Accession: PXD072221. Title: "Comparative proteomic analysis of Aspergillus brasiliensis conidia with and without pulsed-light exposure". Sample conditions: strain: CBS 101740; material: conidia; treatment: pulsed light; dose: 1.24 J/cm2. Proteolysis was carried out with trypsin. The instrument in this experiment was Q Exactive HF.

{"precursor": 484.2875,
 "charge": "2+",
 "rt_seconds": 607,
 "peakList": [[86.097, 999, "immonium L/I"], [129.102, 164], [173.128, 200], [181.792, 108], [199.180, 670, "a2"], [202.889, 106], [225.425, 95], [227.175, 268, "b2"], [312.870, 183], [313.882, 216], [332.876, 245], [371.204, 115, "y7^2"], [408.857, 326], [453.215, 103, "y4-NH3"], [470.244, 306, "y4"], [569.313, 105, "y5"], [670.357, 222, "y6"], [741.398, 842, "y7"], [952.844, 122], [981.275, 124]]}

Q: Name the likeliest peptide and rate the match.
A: IIATVHASR, probability 0.99

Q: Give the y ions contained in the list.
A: y4, y5, y6 and y7.